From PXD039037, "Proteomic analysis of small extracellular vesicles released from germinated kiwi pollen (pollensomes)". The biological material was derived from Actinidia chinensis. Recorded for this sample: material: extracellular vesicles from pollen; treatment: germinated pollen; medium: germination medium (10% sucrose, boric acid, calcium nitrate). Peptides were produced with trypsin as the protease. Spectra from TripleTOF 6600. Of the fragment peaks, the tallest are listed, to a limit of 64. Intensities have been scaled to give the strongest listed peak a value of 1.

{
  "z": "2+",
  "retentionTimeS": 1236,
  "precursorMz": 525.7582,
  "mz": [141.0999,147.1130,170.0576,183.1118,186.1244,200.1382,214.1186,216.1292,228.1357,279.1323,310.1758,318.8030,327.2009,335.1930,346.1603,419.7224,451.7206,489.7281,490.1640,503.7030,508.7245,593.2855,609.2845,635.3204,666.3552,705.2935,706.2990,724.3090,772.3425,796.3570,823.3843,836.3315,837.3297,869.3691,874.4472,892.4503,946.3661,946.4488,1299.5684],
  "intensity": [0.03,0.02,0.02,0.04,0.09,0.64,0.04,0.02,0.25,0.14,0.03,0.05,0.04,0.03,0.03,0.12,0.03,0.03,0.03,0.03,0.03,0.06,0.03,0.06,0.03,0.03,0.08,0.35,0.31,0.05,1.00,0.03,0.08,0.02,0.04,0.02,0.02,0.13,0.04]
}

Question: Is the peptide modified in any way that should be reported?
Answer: None.

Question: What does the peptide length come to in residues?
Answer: 9 residues in total.

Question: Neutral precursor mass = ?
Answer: 1049.502 Da, i.e. (m/z − 1.00728) × 2.

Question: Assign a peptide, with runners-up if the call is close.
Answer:
  NIVMEETSK: secure

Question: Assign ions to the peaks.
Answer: y1 (147.11); a2 (200.14); b2 (228.14); b3-NH3 (310.18); b3 (327.20); y3 (335.19); y5 (593.29); y6-H2O (706.30); y6 (724.31); y7 (823.38)

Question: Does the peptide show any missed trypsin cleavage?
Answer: Zero missed sites.